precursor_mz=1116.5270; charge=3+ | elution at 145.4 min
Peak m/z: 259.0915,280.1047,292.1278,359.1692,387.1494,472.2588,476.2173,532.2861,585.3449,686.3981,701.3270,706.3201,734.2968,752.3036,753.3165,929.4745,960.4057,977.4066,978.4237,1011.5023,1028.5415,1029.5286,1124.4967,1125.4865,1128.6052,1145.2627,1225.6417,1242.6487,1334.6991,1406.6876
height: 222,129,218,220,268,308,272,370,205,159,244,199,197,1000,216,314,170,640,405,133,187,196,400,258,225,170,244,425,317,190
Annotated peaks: {"y6": 752.3036, "y8 +PQ": 977.4066, "y9 +F": 1124.4967, "b3 +NPF": 359.1692, "b4 +L": 472.2588, "b5 +I": 585.3449, "b6 +T": 686.3981, "b8 +NE": 929.4745, "b9 +V": 1028.5415, "b11 +VD": 1242.6487, "y2-H2O": 259.0915, "y3-H2O": 387.1494, "y6-H2O": 734.2968, "y8-NH3": 960.4057, "b9-NH3": 1011.5023, "internal-YQ": 292.1278, "internal-QPSY": 476.2173, "internal-PQPSYQ": 701.3270}
ID: NPFLITNEVVDYISGGGFSNVFPQPSYQEE
How sure: 0.90
Formula: C153H219N35O50
Matched intensity: 66%
Bond coverage: 10 of 29
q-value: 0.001
Neutral mass: 3346.559 Da
Specificity: one end was not made by the enzyme

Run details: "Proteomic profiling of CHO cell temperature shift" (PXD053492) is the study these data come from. The sample was sourced from Cricetulus griseus. Conditions of this sample: strain: CHO-K1 (monoclonal antibody producing); material: cells; medium: SFM-II; treatment: temperature shift to 31 °C. Proteins were subjected to digestion with trypsin. Measured on Orbitrap Eclipse (HCD).